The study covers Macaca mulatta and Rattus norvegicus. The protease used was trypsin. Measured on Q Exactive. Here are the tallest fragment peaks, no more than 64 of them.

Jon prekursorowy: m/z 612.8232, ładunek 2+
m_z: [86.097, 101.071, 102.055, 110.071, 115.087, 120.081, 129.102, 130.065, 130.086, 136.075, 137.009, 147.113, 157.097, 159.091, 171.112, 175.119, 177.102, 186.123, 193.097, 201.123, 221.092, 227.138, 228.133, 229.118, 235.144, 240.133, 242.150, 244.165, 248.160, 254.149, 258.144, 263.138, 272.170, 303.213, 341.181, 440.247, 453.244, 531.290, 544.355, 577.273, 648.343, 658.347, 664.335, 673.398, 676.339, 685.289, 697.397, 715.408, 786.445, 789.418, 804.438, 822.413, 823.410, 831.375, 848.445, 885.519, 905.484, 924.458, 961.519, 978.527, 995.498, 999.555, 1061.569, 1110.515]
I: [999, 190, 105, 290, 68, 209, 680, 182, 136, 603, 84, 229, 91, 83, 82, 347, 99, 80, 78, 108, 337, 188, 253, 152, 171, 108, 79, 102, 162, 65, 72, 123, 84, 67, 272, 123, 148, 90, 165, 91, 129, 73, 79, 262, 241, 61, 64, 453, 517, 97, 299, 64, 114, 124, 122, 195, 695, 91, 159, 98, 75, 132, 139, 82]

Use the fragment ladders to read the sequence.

With a charge of 2+, the precursor at m/z 612.8232 amounts to 1223.632 Da as a neutral molecule.

y ions in order from the C-terminus, measured from water plus a proton (19.018):
y1 175.119: +156.101 = R
y2 303.213: +128.094 = K
y4 544.355: +241.142 = perhaps L/I + Q (order unknown)
y5 673.398: +129.043 = E
y6 804.438: +131.040 = M
y7 905.484: +101.046 = T
y(n) 1061.569: +156.085 = perhaps R, or G + V (order unknown)
From the last y ion up to MH+: 163.07 = Y

Combined: Y<gap 156.085>TME<gap 241.142>KR. These steps give only the mass of each gap.

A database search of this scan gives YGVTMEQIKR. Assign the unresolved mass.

156.085 Da is GV, whose residues add up to 156.090.
241.142 Da is QI, whose residues add up to 241.143.
Whole peptide: calculated 1223.633 Da, measured 1223.632.

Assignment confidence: confident, 99%
Fragment assignments:
| m/z | ion |
|---|---|
| 86.097 | immonium L/I |
| 101.071 | immonium Q |
| 102.055 | immonium E |
| 136.075 | immonium Y |
| 175.119 | y1 |
| 193.097 | a2 |
| 221.092 | b2 |
| 240.133 | int. GVT-H2O |
| 258.144 | int. GVT |
| 303.213 | y2 |
| 453.244 | y7²⁺ |
| 531.290 | y9²⁺ |
| 544.355 | y4 |
| 673.398 | y5 |
| 804.438 | y6 |
| 905.484 | y7 |
| 1061.569 | y9 |